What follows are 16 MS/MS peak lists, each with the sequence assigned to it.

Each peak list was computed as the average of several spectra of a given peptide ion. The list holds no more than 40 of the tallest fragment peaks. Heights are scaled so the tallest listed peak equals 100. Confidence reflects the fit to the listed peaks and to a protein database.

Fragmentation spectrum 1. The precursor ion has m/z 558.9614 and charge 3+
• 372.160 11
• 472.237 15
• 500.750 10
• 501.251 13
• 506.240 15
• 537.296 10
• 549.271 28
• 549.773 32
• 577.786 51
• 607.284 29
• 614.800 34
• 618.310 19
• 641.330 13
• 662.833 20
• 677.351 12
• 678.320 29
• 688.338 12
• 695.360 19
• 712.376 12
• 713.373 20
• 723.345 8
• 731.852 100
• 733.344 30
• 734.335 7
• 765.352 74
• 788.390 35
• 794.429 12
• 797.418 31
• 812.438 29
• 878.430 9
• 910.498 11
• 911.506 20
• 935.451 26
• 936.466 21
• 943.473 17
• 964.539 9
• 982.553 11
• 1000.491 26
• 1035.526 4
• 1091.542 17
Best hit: VISFHGVGLSATEETK
Conf.: firm
Other candidates: none in contention
Calculated monoisotopic mass: 1673.8625 Da
Peak identities:
372.160 → SFH internal
506.240 → y4
607.284 → y5
614.800 → y12++
641.330 → b6
678.320 → y6
688.338 → y13++
723.345 → y14-NH3++
731.852 → y14++
765.352 → y7
788.390 → y15++
797.418 → b8
878.430 → y8
910.498 → b9
935.451 → y9
936.466 → y9 M+1
1091.542 → y11

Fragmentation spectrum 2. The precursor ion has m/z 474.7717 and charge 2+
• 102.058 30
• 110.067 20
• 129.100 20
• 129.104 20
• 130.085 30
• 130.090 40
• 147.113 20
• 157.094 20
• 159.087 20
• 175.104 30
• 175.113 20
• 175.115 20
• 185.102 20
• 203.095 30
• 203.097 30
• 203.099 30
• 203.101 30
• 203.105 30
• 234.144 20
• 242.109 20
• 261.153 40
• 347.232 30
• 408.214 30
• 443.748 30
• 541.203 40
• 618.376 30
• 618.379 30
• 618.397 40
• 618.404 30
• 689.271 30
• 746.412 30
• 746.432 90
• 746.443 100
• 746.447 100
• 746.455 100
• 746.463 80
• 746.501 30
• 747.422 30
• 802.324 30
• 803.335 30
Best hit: TTGAGTILSK
Conf.: firm
Other candidates: none in contention
Calculated monoisotopic mass: 947.5288 Da
Peak identities:
129.104 → y1-H2O
130.085 → y1-NH3
147.113 → y1
175.104 → a2
203.101 → b2
234.144 → y2
242.109 → b3-H2O
347.232 → y3
618.379 → y6
746.443 → y8

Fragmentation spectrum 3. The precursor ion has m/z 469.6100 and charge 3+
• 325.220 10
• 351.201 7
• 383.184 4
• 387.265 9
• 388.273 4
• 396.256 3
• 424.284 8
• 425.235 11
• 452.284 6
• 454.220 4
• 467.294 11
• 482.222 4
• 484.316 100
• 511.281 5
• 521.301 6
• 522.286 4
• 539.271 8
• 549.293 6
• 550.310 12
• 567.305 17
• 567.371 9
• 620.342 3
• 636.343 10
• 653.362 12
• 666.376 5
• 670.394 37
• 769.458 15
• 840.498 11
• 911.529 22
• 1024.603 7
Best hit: VDAPLAAVWPIVR
Conf.: firm
Other candidates: none in contention
Calculated monoisotopic mass: 1405.8082 Da
Peak identities:
383.184 → b4
387.265 → y3
388.273 → y3 M+1
452.284 → PLAAV internal
467.294 → y4-NH3
484.316 → y4
549.293 → b6-H2O
567.305 → b6
653.362 → y5-NH3
670.394 → y5
769.458 → y6
840.498 → y7
911.529 → y8
1024.603 → y9

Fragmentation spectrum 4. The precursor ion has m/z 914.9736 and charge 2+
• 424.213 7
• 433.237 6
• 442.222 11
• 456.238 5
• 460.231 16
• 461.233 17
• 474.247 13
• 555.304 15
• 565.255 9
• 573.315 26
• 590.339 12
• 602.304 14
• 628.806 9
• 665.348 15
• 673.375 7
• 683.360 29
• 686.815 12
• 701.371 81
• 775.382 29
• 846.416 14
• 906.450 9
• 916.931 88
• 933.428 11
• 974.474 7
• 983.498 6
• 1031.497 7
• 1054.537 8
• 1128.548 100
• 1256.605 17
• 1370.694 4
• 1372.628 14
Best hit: VSTTALQPGGAAPISSTDR
Conf.: good
Other candidates: none in contention
Calculated monoisotopic mass: 1827.9327 Da
Peak identities:
442.222 → b5-H2O
460.231 → b5
555.304 → b6-H2O
573.315 → b6
628.806 → y13++
673.375 → a7
683.360 → b7-H2O
701.371 → b7
775.382 → y7
846.416 → y8
906.450 → prec-NH3++
974.474 → y10
983.498 → b11
1031.497 → y11
1054.537 → b12
1128.548 → y12
1256.605 → y13

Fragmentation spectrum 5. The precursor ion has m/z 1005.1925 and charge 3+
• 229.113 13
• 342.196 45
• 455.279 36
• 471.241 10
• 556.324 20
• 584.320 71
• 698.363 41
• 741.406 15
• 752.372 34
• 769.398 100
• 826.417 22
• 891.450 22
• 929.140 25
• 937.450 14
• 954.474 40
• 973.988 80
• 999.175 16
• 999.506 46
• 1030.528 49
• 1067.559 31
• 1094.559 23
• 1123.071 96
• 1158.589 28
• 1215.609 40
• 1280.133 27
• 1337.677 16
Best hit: VEILENAGQLPLAYVTAATHGLTEFAER
Conf.: good
Other candidates: none in contention
Calculated monoisotopic mass: 3012.5557 Da
Peak identities:
229.113 → b2
342.196 → b3
455.279 → b4
556.324 → a5
584.320 → b5
698.363 → b6
741.406 → a7
769.398 → b7
826.417 → b8
891.450 → y25+++
929.140 → y26+++
937.450 → b9-NH3
954.474 → b9
973.988 → y18++
999.175 → prec-H2O+++
999.506 → prec-NH3+++
1030.528 → y19++
1067.559 → b10
1094.559 → y20++
1123.071 → y21++
1158.589 → y22++
1215.609 → y23++
1280.133 → y24++

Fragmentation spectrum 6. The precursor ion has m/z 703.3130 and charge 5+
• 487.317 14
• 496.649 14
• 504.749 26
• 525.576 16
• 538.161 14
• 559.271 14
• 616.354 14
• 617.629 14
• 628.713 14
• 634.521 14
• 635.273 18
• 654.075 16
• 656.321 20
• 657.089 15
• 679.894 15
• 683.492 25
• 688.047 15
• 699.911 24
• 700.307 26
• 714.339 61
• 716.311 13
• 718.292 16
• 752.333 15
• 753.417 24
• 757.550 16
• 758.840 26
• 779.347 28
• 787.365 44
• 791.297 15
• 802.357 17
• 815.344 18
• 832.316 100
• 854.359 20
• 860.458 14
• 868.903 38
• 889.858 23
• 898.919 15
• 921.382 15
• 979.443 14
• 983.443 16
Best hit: VDEHGNVLDHDDDSDIYFDKDAEDHEINIK
Conf.: good
Other candidates: none in contention
Calculated monoisotopic mass: 3511.5288 Da
Peak identities:
487.317 → y4
616.354 → y5
656.321 → y11++
683.492 → y29^5
699.911 → prec-NH3^5
753.417 → y6
787.365 → y13++
832.316 → b15++
868.903 → y14++
921.382 → y23+++
979.443 → b9

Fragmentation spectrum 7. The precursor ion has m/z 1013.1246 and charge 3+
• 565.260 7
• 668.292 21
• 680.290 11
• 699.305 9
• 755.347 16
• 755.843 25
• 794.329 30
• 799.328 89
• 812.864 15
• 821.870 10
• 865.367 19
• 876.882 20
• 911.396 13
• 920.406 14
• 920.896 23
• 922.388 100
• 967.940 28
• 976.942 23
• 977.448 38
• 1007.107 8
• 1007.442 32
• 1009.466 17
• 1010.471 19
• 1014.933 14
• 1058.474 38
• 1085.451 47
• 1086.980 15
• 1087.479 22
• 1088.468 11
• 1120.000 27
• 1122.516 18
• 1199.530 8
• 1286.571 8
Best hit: VHGSSEAMPITDGNLDQSLYGANDDFGAR
Conf.: good
Other candidates: none in contention
Calculated monoisotopic mass: 3036.3519 Da
Peak identities:
565.260 → y5
668.292 → b7
680.290 → y6
755.347 → b15++
755.843 → b15++ M+1
794.329 → y7
799.328 → b8
812.864 → b16++
865.367 → y8
876.882 → b17++
911.396 → b18-H2O++
920.406 → b18++
920.896 → b18++ M+1
922.388 → y9
967.940 → b19-H2O++
976.942 → b19++
977.448 → b19++ M+1
1007.107 → prec-H2O+++
1007.442 → prec-NH3+++
1009.466 → b10
1010.471 → b10 M+1
1014.933 → y19++
1058.474 → b20++
1085.451 → y10
1086.980 → b21++
1087.479 → b21++ M+1
1120.000 → y21++

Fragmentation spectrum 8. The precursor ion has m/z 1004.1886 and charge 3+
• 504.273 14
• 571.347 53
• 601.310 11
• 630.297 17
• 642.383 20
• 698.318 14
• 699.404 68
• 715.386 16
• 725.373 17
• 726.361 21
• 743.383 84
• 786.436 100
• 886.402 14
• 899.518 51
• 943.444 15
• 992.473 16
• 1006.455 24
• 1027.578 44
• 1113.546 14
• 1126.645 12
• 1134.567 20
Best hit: VLSSENLPQC[Carbamidomethyl]ALQSDELVQISGAPSLVR
Conf.: good
Other candidates: none in contention
Calculated monoisotopic mass: 3009.5441 Da
Peak identities:
571.347 → y5
630.297 → b6
642.383 → y6
698.318 → PQC[Carbamidomethyl]ALQ internal
699.404 → y7
715.386 → a7
725.373 → b7-H2O
726.361 → b7-NH3
743.383 → b7
786.436 → y8
899.518 → y9
1027.578 → y10
1126.645 → y11
1134.567 → y21++

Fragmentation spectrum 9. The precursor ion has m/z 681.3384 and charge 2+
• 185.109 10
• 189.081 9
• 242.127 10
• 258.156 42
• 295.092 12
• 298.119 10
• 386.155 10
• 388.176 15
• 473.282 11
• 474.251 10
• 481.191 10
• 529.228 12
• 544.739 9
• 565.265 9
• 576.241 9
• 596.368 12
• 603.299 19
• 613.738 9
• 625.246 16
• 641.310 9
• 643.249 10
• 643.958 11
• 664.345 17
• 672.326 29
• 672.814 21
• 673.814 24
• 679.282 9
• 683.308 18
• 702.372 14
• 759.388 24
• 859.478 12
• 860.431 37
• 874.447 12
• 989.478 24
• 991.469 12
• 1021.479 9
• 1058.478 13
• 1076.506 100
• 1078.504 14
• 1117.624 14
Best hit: WVSETGVEN[Deamidated]IAR
Conf.: firm
Other candidates: none in contention
Calculated monoisotopic mass: 1360.6623 Da; Organism: Zea mays
Peak identities:
258.156 → a2
474.251 → y4
603.299 → y5
672.326 → prec-H2O++
672.814 → prec-NH3++
702.372 → y6
759.388 → b7
860.431 → y8
989.478 → y9
1058.478 → y10-H2O
1076.506 → y10

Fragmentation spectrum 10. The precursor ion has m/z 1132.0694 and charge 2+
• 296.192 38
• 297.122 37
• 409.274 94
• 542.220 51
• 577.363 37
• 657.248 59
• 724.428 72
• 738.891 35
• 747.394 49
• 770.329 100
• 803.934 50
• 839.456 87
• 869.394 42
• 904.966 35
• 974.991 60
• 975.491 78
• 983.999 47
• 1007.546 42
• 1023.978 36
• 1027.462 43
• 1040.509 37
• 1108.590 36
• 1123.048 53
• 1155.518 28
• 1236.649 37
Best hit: VVPIPAFDPATGAGTVLDSGTMF
Conf.: firm
Other candidates: none in contention
Calculated monoisotopic mass: 2262.1242 Da
Peak identities:
296.192 → b3
297.122 → y2
409.274 → b4
542.220 → y5
577.363 → b6
657.248 → y6
724.428 → b7
770.329 → y7
839.456 → b8
869.394 → y8
1007.546 → b10
1027.462 → y10
1108.590 → b11
1123.048 → prec-H2O++
1155.518 → y12
1236.649 → b13

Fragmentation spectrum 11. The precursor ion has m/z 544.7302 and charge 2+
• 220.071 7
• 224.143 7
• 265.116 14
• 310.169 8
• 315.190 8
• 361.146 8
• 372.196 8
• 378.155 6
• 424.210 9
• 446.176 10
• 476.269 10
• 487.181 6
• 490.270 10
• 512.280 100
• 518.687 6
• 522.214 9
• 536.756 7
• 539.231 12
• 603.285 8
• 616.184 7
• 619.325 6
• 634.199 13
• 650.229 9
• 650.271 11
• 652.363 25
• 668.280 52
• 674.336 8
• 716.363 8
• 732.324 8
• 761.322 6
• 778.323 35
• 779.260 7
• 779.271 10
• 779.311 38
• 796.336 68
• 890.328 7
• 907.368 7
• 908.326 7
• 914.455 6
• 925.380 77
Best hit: YEQEDNYK
Conf.: firm
Other candidates: none in contention
Calculated monoisotopic mass: 1087.4458 Da
Peak identities:
265.116 → a2
310.169 → y2
424.210 → y3
522.214 → y4-NH3
539.231 → y4
650.271 → y5-H2O
668.280 → y5
778.323 → y6-H2O
779.271 → b6
779.311 → y6-NH3
796.336 → y6
907.368 → y7-H2O
908.326 → y7-NH3
925.380 → y7

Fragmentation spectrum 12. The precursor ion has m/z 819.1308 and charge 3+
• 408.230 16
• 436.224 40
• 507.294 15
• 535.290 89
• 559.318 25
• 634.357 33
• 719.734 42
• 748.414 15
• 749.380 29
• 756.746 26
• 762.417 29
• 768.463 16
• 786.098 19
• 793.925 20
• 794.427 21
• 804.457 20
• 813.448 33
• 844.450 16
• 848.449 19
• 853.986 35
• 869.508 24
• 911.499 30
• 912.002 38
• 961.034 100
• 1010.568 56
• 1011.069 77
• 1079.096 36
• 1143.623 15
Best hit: VAQHVVDVLRPVSADTGGGPLLVR
Conf.: good
Other candidates: none in contention
Calculated monoisotopic mass: 2454.3707 Da
Peak identities:
408.230 → a4
436.224 → b4
507.294 → a5
535.290 → b5
559.318 → b10++
634.357 → b6
719.734 → y21+++
749.380 → b7
762.417 → y22+++
768.463 → y8
786.098 → y23+++
793.925 → b15++
794.427 → b15++ M+1
804.457 → y16++
813.448 → prec-NH3+++
844.450 → b16++
848.449 → b8
853.986 → y17++
869.508 → y9
911.499 → y18++
912.002 → y18++ M+1
961.034 → y19++
1010.568 → y20++
1011.069 → y20++ M+1
1079.096 → y21++

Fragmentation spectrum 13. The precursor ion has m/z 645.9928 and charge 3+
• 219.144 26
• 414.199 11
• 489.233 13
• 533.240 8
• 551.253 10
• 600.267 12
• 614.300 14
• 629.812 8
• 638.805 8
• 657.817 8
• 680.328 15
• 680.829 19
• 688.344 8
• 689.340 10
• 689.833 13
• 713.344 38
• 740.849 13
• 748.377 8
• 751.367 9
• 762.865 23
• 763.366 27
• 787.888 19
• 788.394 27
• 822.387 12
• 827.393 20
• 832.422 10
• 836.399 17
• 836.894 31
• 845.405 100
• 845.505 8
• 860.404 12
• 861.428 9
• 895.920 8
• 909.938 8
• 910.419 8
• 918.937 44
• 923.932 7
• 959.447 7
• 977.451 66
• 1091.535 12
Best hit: VFDFLSHLPESLHTFF
Conf.: firm
Other candidates: none in contention
Calculated monoisotopic mass: 1934.9567 Da; Organism: Zea mays
Peak identities:
219.144 → a2
414.199 → y3
489.233 → y8++
533.240 → y4-H2O
551.253 → y4
614.300 → y10++
657.817 → y11++
751.367 → y6
787.888 → y13++
788.394 → y13++ M+1
836.399 → y14-H2O++
836.894 → y14-H2O++ M+1
845.405 → y14++
909.938 → y15-H2O++
918.937 → y15++
959.447 → y8-H2O
977.451 → y8

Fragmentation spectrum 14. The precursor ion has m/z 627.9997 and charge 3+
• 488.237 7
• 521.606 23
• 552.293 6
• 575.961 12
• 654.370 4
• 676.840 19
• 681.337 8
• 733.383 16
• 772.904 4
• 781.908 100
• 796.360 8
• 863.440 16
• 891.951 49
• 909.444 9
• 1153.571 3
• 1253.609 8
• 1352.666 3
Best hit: VGYPIVTDKLDELYEK
Conf.: firm
Other candidates: none in contention
Calculated monoisotopic mass: 1880.9771 Da
Peak identities:
521.606 → y13+++
552.293 → y4
575.961 → y14+++
654.370 → PIVTDK internal
676.840 → y11++
681.337 → y5
733.383 → y12++
772.904 → y13-H2O++
781.908 → y13++
796.360 → y6
863.440 → y14++
891.951 → y15++
909.444 → y7
1253.609 → y10
1352.666 → y11

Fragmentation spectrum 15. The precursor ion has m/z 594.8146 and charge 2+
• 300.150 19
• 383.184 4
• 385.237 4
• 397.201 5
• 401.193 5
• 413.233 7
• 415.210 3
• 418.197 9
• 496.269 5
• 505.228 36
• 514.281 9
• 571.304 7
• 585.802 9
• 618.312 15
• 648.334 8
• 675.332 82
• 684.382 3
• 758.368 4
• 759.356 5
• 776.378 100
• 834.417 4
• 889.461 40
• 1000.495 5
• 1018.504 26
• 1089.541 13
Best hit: VAELTGLSGEGR
Conf.: firm
Other candidates: none in contention
Calculated monoisotopic mass: 1187.6146 Da
Peak identities:
300.150 → b3
385.237 → a4
401.193 → ELTG internal
413.233 → b4
415.210 → AELT internal
418.197 → y4
496.269 → b5-H2O
505.228 → y5
514.281 → b5
571.304 → b6
585.802 → prec-H2O++
618.312 → y6
675.332 → y7
684.382 → b7
758.368 → y8-H2O
759.356 → y8-NH3
776.378 → y8
889.461 → y9
1000.495 → y10-H2O
1018.504 → y10
1089.541 → y11

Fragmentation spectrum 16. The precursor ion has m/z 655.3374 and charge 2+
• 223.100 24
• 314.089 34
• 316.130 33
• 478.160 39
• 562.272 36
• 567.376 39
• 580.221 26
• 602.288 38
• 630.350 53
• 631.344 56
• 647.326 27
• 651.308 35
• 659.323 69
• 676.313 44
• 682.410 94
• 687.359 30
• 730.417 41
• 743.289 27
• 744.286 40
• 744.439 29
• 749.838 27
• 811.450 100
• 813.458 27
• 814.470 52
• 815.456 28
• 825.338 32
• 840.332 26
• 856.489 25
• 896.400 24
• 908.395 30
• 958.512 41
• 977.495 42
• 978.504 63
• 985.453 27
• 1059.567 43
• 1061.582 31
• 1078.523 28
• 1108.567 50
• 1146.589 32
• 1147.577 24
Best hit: YSTFEDPIIPK
Conf.: firm
Other candidates: none in contention
Calculated monoisotopic mass: 1308.6602 Da
Peak identities:
223.100 → a2
567.376 → y5
682.410 → y6
743.289 → b6
811.450 → y7
840.332 → b7
958.512 → y8
1059.567 → y9
1146.589 → y10
1147.577 → y10 M+1

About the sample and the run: The sample material stems from Zea mays. Peptide fragmentation: CID.